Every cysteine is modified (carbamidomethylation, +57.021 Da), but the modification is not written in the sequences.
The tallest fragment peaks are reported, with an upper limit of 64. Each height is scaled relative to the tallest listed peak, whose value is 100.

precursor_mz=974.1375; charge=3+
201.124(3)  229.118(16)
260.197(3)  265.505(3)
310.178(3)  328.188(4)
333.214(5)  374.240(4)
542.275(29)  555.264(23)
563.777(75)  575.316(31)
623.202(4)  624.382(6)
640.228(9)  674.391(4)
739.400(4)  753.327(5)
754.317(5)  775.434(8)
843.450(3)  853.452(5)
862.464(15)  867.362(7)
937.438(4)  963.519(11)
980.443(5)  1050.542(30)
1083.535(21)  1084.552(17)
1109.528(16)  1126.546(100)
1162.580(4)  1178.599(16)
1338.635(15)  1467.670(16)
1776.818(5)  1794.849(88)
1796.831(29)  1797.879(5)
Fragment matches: 333.214 (y3 +SVK); 575.316 (y6 +GGQ); 674.391 (y7 +V); 775.434 (y8 +T); 862.464 (y9 +S); 963.519 (y10 +T); 1050.542 (y11 +S); 1178.599 (y12 +Q); 1338.635 (y13 +C); 1467.670 (y14 +E); 1794.849 (y17 +EVV); 1126.546 (b9); 563.777 (b9^2); 1776.818 (y17-18); 980.443 (b8-18); 555.264 (b9-17^2); 201.124 (internal-TV); 229.118 (internal-EV); 310.178 (internal-EVV-18); 328.188 (internal-EVV)
Possible sequences:
1. [Carbamyl]-HCEKLASEKEVVECQSTSTVGGQSVK: 90%
Modifications: carbamylation on the N-terminus
Chemical formula: C118H198N36O46S2
Calculated mass: 2919.3702 Da
Precursor mass error: +7.0 ppm
Explained intensity: 72%
From protein: Remodeling and spacing factor 1 (RSF1, Q96T23)
Order taken from the database: H1-K9, E10-V12, G21-Q23, S24-K26

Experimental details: The sample was obtained from Homo sapiens. Conditions of this sample: strain: U2OS; treatment: hydroxyurea; time: 24 h; extract: His10-SUMO-2 conjugate purification (denaturing). MS/MS fragmentation: HCD.